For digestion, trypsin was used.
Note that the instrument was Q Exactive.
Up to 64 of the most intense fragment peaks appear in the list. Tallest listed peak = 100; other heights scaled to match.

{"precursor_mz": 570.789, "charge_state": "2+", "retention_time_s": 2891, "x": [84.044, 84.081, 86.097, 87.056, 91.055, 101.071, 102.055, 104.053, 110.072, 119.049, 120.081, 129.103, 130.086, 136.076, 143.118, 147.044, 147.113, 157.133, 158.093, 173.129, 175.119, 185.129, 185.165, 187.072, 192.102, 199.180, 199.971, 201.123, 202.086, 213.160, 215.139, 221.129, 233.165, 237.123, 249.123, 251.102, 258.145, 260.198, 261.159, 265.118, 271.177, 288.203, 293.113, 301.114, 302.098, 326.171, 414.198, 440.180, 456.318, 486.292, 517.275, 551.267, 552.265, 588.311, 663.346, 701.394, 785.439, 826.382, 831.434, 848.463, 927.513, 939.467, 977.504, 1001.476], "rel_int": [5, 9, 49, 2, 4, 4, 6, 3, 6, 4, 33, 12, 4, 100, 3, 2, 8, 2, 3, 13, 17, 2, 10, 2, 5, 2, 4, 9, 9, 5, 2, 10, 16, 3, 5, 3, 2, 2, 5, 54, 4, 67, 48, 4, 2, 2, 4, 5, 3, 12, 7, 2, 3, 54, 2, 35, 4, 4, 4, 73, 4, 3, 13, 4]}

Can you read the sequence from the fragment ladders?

The precursor appears at m/z 570.789 with charge 2+; its neutral mass is 1139.563 Da.

Series: y; read from: C-terminus; start: water plus a proton (19.018):
y1 175.119: +156.101 = R
y2 288.203: +113.084 = L/I
y4 517.275: +229.072 = a gap (could be D + N, in either order)
y5 588.311: +71.036 = A
y6 701.394: +113.083 = L/I
y7 848.463: +147.069 = F
y8 977.504: +129.041 = E
Last y -> MH+ (whole peptide): 163.07 = Y

With a proton (1.007) as the starting point, the b ladder from the N-terminus reads:
b2 293.113: +292.106 = a gap (could be E + Y, in either order)
b3 440.180: +147.067 = F

What the steps support is YEFLA{229.072}LR; they leave the rest open. L is written for L/I.

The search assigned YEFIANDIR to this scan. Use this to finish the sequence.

229.072 Da is ND, whose residues add up to 229.070.
Total: 1139.561 Da calculated, 1139.563 Da from the precursor.

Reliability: 99%
Identified fragments: 175.119 -> y1; 288.203 -> y2; 517.275 -> y4; 588.311 -> y5; 701.394 -> y6; 848.463 -> y7; 977.504 -> y8; 293.113 -> b2; 440.180 -> b3; 158.093 -> y1-NH3; 271.177 -> y2-NH3; 831.434 -> y7-NH3; 265.118 -> a2; 157.133 -> internal IA-CO; 185.129 -> internal IA; 233.165 -> internal FI-CO; 261.159 -> internal FI; 301.114 -> internal AND; 414.198 -> internal IAND; 84.044 -> imm(E-H2O); 86.097 -> imm(L/I); 87.056 -> imm(N); 102.055 -> imm(E); 120.081 -> imm(F); 136.076 -> imm(Y)